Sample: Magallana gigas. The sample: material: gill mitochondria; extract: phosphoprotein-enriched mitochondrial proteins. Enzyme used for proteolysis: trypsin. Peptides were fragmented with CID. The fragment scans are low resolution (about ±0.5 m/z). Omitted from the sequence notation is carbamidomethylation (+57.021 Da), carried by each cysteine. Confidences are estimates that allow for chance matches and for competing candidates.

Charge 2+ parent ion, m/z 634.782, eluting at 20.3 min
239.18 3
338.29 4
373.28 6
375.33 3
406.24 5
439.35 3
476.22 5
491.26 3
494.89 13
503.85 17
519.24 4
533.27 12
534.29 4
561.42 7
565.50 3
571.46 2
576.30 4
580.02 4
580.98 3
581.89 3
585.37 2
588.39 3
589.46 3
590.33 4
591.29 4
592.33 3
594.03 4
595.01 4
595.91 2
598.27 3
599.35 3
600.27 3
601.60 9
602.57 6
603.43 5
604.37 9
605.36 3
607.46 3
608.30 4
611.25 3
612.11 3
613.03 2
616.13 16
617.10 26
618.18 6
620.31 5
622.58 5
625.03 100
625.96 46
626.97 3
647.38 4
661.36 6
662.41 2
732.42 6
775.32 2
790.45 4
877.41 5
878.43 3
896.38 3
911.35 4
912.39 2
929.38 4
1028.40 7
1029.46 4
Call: EM[+15.9949]M[+15.9949]LQQTAER (90%)
Molecular formula: C49H85N15O20S2 | Monoisotopic mass: 1267.5537 Da | Intensity explained: 11% | Cleavages seen: 4 of 9 | Precursor neutral mass: 1267.549 Da
Marked peaks:
  604.37 y(5)
  732.42 y(6)
  476.22 y(4)
  406.24 b(3)-H2O
  877.41 b(7)-NH3
  647.38 b(5)-H2O
  519.24 b(4)-H2O
  375.33 y(3)
  605.36 y(5) M+1
  878.43 b(7)-NH3 M+1
  775.32 b(6)-H2O